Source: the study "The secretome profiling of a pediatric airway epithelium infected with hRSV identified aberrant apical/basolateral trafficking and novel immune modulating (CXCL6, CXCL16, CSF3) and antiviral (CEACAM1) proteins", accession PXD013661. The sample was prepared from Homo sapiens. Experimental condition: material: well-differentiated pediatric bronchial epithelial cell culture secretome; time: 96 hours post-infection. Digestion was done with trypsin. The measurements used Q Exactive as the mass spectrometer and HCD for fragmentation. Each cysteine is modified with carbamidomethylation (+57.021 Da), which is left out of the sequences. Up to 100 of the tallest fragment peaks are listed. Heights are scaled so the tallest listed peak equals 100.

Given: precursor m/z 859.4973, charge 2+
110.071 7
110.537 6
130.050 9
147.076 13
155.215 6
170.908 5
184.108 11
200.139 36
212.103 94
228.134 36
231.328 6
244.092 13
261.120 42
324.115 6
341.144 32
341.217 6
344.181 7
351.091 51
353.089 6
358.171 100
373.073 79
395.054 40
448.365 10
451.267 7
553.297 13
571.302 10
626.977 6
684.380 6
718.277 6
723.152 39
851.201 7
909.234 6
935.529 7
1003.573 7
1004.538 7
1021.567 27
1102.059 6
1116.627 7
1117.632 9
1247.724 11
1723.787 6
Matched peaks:
ion	m/z
y(1)+	147.08
y(2)+	261.12
y(3)+	358.17
b(2)+	228.13
b(3)+	341.22
b(5)+	571.30
b(9)+	1021.57
b(11)+	1247.72
y(1)-NH3+	130.05
y(2)-NH3+	244.09
y(3)-NH3+	341.14
b(5)-H2O+	553.30
b(9)-NH3+	1004.54
b(10)-H2O+	1116.63
b(10)-NH3+	1117.63
a(2)+	200.14
int PN-CO	184.11
int PN	212.10
int ITE	344.18
int IIHS	451.27
immonium H	110.07
Putative IDs:
1) NIITEIIHSILLPNQ (confidence 0.99)
PTMs: none
Elemental formula: C78H132N20O23
Calculated mass: 1716.9774 Da
Protein match: BPI fold-containing family B member 1 (BPIFB1, Q8TDL5)
Protein positions: 424-438
Species: Homo sapiens